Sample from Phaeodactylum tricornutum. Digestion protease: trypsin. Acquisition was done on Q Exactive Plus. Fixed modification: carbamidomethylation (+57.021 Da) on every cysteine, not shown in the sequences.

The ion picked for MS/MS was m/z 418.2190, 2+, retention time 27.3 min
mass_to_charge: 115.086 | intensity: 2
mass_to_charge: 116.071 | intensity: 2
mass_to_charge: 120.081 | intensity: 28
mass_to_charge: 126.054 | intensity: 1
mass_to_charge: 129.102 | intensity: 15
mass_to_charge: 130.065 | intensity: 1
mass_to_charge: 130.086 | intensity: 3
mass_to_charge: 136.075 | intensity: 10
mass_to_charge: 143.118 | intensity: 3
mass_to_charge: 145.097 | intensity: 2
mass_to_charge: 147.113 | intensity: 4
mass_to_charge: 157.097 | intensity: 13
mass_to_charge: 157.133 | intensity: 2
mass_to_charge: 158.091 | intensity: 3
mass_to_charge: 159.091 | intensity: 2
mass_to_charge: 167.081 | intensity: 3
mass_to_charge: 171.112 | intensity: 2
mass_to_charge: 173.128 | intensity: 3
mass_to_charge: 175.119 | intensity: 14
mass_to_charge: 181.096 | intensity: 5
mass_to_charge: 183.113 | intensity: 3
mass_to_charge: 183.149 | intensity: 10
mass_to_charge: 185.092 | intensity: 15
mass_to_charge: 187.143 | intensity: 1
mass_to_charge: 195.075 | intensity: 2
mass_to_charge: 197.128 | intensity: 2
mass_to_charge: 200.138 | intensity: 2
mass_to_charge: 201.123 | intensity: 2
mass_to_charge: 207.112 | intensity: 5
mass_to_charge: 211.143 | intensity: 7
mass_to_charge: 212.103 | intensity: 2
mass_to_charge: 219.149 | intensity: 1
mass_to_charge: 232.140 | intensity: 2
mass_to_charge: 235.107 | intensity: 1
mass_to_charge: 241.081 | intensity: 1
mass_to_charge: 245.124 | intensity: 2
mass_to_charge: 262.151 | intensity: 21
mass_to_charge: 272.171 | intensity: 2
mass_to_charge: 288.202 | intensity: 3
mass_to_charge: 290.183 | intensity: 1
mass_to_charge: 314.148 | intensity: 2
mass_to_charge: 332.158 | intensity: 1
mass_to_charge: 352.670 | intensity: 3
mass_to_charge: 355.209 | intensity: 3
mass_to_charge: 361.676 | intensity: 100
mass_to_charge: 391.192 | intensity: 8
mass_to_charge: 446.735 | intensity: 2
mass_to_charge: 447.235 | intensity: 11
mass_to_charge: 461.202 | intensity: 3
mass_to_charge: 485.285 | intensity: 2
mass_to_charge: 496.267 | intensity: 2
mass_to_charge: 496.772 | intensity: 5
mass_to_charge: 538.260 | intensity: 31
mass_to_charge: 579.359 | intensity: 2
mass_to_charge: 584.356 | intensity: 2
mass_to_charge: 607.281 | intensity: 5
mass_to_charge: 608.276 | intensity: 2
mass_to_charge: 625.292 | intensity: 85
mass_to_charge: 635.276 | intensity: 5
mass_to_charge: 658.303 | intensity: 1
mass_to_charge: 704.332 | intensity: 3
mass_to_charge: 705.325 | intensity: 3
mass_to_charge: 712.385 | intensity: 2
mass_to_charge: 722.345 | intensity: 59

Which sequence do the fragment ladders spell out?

Precursor (2+) at m/z 418.2190: neutral mass 834.423 Da.

From a start of water plus a proton (19.018), the y ions read from the C-terminal end:
y1 175.119: +156.101 = R
y2 262.151: +87.032 = S
y3 391.192: +129.041 = E
y4 538.260: +147.068 = F
y5 625.292: +87.032 = S
y6 722.345: +97.053 = P
Remainder from the last y ion to MH+: 113.09 = L/I

Result: IPSFESR, 834.424 Da (calculated). The steps do not tell L from I, so the letters chosen there are not shown by the ladders.

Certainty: very high, 99%
Identified fragments: imm F at 120.081 | internal PS-CO at 157.097 | y1-NH3 at 158.091 | internal PS-H2O at 167.081 | y1 at 175.119 | a2 at 183.149 | internal PS at 185.092 | internal SF-CO at 207.112 | b2 at 211.143 | internal SF at 235.107 | y2-NH3 at 245.124 | y2 at 262.151 | internal PSF-H2O at 314.148 | internal PSF at 332.158 | y6-H2O++ at 352.670 | y6++ at 361.676 | y3 at 391.192 | internal PSFE at 461.202 | y4 at 538.260 | y5-H2O at 607.281 | y5 at 625.292 | y6-H2O at 704.332 | y6-NH3 at 705.325 | y6 at 722.345